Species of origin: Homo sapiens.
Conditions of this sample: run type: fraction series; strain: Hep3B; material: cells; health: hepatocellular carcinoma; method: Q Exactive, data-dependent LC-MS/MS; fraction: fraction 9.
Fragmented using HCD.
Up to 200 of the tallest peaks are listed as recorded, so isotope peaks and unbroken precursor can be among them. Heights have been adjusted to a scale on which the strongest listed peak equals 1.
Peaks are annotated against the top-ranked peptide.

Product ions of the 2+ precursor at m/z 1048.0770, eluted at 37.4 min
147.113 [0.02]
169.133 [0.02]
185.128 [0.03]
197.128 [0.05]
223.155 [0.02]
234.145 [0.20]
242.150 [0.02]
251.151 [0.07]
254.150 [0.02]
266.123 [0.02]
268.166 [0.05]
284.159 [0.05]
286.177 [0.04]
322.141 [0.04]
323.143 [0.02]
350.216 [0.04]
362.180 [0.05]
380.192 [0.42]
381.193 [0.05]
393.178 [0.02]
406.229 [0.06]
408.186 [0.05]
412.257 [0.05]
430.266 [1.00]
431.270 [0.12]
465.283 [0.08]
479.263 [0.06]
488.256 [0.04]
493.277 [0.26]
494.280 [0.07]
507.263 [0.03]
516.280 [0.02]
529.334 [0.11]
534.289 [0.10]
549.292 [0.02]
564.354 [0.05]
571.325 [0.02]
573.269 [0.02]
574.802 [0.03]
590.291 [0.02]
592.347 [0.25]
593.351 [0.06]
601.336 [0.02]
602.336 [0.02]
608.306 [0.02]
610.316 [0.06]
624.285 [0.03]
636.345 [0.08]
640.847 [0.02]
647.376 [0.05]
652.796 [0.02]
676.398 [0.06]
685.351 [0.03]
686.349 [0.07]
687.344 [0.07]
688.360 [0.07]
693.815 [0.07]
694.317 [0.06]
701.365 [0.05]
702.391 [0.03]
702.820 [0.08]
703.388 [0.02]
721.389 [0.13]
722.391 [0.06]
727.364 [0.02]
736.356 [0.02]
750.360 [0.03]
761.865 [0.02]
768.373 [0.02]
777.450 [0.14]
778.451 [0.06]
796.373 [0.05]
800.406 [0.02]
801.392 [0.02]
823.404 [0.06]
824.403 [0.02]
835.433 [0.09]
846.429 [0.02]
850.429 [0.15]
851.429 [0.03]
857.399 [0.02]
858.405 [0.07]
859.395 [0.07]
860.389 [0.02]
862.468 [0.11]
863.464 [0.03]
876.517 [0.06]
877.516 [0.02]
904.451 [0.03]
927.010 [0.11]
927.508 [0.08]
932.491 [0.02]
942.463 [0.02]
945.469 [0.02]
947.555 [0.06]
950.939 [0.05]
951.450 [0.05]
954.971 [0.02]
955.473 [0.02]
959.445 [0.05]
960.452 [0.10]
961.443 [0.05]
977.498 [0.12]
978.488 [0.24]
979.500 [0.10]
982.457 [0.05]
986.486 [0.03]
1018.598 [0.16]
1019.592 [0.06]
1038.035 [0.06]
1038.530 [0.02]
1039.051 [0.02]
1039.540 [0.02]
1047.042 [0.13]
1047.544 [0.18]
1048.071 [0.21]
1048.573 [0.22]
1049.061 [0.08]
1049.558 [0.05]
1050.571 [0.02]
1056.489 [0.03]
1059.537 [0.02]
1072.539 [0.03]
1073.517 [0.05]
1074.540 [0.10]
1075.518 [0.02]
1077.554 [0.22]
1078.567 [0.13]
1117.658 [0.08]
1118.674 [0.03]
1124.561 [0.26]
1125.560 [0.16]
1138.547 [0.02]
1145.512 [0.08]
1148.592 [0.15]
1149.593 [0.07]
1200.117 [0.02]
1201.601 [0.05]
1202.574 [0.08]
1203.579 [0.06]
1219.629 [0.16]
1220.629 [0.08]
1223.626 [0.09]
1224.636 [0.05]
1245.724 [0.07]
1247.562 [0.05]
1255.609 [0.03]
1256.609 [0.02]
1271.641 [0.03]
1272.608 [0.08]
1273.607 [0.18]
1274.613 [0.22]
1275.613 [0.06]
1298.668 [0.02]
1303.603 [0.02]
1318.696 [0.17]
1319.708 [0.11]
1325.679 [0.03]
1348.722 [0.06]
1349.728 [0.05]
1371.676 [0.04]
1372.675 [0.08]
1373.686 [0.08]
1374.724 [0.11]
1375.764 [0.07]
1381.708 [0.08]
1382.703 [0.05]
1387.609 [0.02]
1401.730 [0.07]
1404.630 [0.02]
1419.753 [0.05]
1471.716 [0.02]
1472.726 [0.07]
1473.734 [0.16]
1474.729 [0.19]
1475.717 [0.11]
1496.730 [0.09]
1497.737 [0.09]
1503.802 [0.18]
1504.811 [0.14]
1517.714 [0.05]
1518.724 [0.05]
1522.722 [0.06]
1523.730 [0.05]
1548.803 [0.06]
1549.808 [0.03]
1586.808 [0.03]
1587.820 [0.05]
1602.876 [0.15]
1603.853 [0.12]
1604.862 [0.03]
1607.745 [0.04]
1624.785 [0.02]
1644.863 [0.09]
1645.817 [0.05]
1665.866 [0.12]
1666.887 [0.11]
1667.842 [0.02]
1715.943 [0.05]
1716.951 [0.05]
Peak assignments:
y1 +K: 147.113
y2 +S: 234.145
y4 +PV: 430.266
y5 +V: 529.334
y6 +F: 676.398
y7 +T: 777.450
y8 +V: 876.517
y9 +A: 947.555
y10 +A: 1018.598
y11 +V: 1117.658
y12 +Q: 1245.724
y14 +EE: 1503.802
y15 +V: 1602.876
y16 +L: 1715.943
y17^2 +H: 927.010
b3 +LEH: 380.192
b4 +L: 493.277
b5 +V: 592.347
b6 +E: 721.389
b7 +E: 850.429
b8 +Q: 978.488
b9 +V: 1077.554
b10 +A: 1148.592
b10^2: 574.802
b11 +A: 1219.629
b11^2: 610.316
b12 +V: 1318.696
b13 +T: 1419.753
b15 +FV: 1665.866
y4-18: 412.257
b3-18: 362.180
b9-18: 1059.537
b13-18: 1401.730
b13-18^2: 701.365
b14-18: 1548.803
a4: 465.283
a9: 1049.558
prec^2: 1048.071
int(VP-28): 169.133
int(VP): 197.128
int(HL-28): 223.155
int(VAA): 242.150
int(HL): 251.151
int(PVS): 284.159
int(HLV): 350.216
int(EHLV): 479.263
b3 M+1: 381.193
y4 M+1: 431.270
b4 M+1: 494.280
b5 M+1: 593.351
b6 M+1: 722.391
y7 M+1: 778.451
b7 M+1: 851.429
y8 M+1: 877.516
y17^2 M+1: 927.508
prec^2 M+1: 1048.573
b10 M+1: 1149.593
b11 M+1: 1220.629
b12 M+1: 1319.708
y14 M+1: 1504.811
b14-18 M+1: 1549.808
y16 M+1: 1716.951
Call: LEHLVEEQVAAVTFVPVSK
Confidence in the match: 99%
Theoretical neutral mass: 2094.1361 Da | Precursor mass error: +1.6 ppm | Intensity explained: 48% | Cleavages seen: 16 of 18 | Protein match: Selenocysteine lyase (SCLY, Q96I15) | Protein's organism: Homo sapiens | Precursor neutral mass: 2094.139 Da